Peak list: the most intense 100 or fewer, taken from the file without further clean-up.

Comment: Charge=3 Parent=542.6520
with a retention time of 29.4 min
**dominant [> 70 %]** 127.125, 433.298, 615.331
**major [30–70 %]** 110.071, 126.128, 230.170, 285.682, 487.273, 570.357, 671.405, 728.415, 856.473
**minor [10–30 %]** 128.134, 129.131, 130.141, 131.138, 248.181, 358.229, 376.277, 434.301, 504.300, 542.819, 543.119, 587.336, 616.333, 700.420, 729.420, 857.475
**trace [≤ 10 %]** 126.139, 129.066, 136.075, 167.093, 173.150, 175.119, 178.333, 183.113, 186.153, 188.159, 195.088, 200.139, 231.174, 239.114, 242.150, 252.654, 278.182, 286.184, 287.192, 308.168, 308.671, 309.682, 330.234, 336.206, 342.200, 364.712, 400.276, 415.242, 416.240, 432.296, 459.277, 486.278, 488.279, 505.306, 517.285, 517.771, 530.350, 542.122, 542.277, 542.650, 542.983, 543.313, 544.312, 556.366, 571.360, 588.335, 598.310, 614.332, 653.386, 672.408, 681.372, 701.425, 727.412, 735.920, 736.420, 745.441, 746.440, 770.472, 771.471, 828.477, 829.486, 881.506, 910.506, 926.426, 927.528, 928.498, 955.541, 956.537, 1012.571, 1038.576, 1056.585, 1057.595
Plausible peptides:
* (+229.16)-QEQIQVTHGK(+229.16) [0.99]
Modified residues: a TMT 6/10/11-plex tag on the N-terminus and a TMT 6/10/11-plex tag on K10
Calculated monoisotopic mass: 1624.9302 Da
Matched intensity: 82%
Source protein: Titin (TTN, Q8WZ42)
Protein's organism: Homo sapiens
Residues whose order the peaks leave open: none
Fragment matches: 615.331 is b3+; 127.125 is reporter ion; 433.298 is y2+; 126.128 is reporter ion; 728.415 is b4+; 856.473 is b5+; 230.170 is tag ion; 570.357 is y3+; 110.071 is immonium H; 487.273 is b2+; 671.405 is y4+; 285.682 is y3++; 616.333 is b3+ 13C; 131.138 is reporter ion; 130.141 is reporter ion; 376.277 is y1+; 129.131 is reporter ion; 128.134 is reporter ion; 358.229 is b1+; 729.420 is b4+ 13C; 857.475 is b5+ 13C; 700.420 is a4+; 434.301 is y2+ 13C; 587.336 is a3+; 770.472 is y5+; 955.541 is b6+; 571.360 is y3+ 13C; 672.408 is y4+ 13C; 239.114 is internal TH; 828.477 is a5+; 286.184 is y3++ 13C; 195.088 is internal HG; 488.279 is b2+ 13C; 336.206 is y4++; 1056.585 is b7+; 543.313 is prec+++ 13C2; 330.234 is a1+; 459.277 is a2+; 956.537 is b6+ 13C; 231.174 is tag ion 13C; 242.150 is internal QI; 829.486 is a5+ 13C; 1038.576 is b7-H2O+; 701.425 is a4+ 13C; 588.335 is a3+ 13C; 542.650 is prec+++; 598.310 is b3-NH3+; 771.471 is y5+ 13C; 167.093 is internal HG-CO; 542.983 is prec+++ 13C; 881.506 is y6-NH3+; 1057.595 is b7+ 13C

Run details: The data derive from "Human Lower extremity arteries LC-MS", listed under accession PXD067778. Species sampled: Homo sapiens. Recorded for this sample: material: lower extremity artery. Digested with trypsin. The peptide ions were fragmented by HCD; the mass spectrometer was TripleTOF 5600.